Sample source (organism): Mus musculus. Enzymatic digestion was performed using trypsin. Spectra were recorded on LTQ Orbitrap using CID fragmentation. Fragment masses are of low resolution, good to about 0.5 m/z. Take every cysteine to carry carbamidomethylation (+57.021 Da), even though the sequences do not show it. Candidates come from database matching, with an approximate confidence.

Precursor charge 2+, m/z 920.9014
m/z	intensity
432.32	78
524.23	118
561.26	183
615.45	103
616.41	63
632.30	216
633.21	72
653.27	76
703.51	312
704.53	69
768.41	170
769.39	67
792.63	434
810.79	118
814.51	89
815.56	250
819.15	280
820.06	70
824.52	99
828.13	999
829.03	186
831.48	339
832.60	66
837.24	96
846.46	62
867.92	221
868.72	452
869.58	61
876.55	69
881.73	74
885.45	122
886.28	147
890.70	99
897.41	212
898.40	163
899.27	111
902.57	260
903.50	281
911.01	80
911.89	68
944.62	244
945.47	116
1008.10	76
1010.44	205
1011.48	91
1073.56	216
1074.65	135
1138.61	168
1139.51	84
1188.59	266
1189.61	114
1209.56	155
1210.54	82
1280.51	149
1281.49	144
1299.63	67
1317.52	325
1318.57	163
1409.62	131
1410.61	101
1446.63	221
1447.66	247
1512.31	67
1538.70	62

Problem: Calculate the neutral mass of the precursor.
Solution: (m/z − 1.00728) × 2 = 1839.788 Da.

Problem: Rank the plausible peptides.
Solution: ADAHEEDELQAAEEQR [0.99]

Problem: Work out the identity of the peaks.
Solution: y3 at 432.32, y4 at 561.26, y5 at 632.30, y6 at 703.51, y7 at 831.48, y8 at 944.62, y9 at 1073.56, y10 at 1188.59, y11 at 1317.52, y12 at 1446.63, y13²⁺ at 792.63, y14²⁺ at 828.13, y15²⁺ at 885.45, b5 at 524.23, b6 at 653.27, b7 at 768.41, b8 at 897.41, b9 at 1010.44, b10 at 1138.61, b11 at 1209.56, b12 at 1280.51, b13 at 1409.62, b14 at 1538.70, y11-H2O at 1299.63, y15-H2O²⁺ at 876.55, y5 13C at 633.21, y6 13C at 704.53, b7 13C at 769.39, y7 13C at 832.60, y8 13C at 945.47, b9 13C at 1011.48, y9 13C at 1074.65, b10 13C at 1139.51, y10 13C at 1189.61, b11 13C at 1210.54, b12 13C at 1281.49, y11 13C at 1318.57, b13 13C at 1410.61, y12 13C at 1447.66

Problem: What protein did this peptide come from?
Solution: Coiled-coil domain-containing protein 93 (Ccdc93, Q8R3S9), residues 111 to 126.

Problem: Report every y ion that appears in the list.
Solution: y3, y4, y5, y6, y7, y8, y9, y10, y11, y12, y13, y14 and y15.

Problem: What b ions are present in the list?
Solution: b5, b6, b7, b8, b9, b10, b11, b12, b13 and b14.

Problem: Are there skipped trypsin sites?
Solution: No.